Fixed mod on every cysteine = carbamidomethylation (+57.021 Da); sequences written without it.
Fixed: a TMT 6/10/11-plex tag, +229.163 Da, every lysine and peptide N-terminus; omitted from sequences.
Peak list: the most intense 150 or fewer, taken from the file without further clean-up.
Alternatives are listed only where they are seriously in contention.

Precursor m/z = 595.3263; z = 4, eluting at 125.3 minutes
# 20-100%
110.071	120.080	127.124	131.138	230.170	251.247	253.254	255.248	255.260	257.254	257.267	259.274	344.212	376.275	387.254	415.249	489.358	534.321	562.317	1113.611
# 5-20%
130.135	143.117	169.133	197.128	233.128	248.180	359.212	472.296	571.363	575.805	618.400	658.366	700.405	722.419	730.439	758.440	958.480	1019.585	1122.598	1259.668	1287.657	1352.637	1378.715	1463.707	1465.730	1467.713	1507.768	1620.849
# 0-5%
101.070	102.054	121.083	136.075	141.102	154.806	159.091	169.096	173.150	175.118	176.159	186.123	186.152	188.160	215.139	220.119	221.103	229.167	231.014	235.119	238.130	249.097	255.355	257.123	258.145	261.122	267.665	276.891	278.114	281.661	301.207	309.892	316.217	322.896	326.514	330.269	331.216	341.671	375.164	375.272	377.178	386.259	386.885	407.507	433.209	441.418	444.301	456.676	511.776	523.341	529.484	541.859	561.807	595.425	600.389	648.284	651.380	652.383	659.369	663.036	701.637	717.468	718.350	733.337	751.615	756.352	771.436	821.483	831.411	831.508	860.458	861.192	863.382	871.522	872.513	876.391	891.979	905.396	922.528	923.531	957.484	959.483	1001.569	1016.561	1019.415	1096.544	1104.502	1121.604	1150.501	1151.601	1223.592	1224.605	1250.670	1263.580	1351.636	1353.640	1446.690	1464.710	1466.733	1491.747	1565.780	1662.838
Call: no confident match
Observed mass: 2377.276 Da

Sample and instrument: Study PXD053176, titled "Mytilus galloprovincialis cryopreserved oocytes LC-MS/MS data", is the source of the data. Sample organism: Mytilus galloprovincialis. Experimental condition: material: oocytes; multiplexed conditions: seawater control, DMSO 1.5 M, ethylene glycol 1.5 M, each cryoprotectant with flash freezing or monitored slow freezing; fraction: 5. Protease: trypsin. Acquired on LTQ Orbitrap Elite.